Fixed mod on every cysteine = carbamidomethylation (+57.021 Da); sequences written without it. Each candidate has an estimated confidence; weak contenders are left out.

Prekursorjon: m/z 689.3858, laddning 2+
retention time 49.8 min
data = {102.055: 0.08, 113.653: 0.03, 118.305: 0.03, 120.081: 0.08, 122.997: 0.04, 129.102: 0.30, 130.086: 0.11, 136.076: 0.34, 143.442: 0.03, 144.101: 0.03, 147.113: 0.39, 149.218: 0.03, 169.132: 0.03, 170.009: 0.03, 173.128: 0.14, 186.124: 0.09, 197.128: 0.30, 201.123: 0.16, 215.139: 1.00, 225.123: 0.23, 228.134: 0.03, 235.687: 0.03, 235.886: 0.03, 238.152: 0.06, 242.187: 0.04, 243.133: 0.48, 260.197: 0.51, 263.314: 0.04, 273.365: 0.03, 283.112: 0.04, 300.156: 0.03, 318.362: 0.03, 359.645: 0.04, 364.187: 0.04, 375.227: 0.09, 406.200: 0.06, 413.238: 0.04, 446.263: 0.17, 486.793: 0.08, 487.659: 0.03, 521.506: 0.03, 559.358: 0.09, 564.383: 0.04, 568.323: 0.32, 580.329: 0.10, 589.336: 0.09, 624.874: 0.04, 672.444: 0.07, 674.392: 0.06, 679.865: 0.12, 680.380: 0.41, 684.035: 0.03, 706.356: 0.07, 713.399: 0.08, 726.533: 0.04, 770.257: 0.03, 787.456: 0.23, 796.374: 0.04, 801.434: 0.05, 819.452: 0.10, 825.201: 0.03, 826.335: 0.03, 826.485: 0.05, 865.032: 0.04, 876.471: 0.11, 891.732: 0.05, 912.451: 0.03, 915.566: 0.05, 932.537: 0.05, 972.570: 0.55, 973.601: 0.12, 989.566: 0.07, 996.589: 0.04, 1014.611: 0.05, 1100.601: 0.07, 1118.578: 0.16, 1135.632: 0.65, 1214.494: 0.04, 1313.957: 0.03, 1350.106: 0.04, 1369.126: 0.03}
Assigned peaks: 147.113 is y1 | 260.197 is y2 | 375.227 is y3 | 446.263 is y4 | 787.456 is y7 | 915.566 is y8 | 972.570 is y9 | 486.793 is y9(2+) | 1135.632 is y10 | 568.323 is y10(2+) | 624.874 is y11(2+) | 243.133 is b2 | 406.200 is b3 | 1118.578 is b10 | 129.102 is y1-H2O | 130.086 is y1-NH3 | 242.187 is y2-H2O | 225.123 is b2-H2O | 102.055 is a1 | 215.139 is a2 | 680.380 is parent-H2O(2+) | 186.124 is GK internal | 300.156 is IAD internal | 413.238 is DLIA internal | 136.076 is imm Y
Proposed peptides: {"(ac)-SLYGKDLIADLK": 0.99}
Mods: acetylation on the N-terminus | Molecular formula: C63H104N14O20 | Monoisotopic mass: 1376.7551 Da | Precursor mass error: +1.4 ppm | Explained intensity: 66% | Bond coverage: 9 of 11 | Protein: Annexin A6 (ANXA6, P08133) | Position in protein: 64-75 | Precursor neutral mass: 1376.757 Da

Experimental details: Sample organism: Homo sapiens. The peptides result from digestion with trypsin. Frag. method: HCD.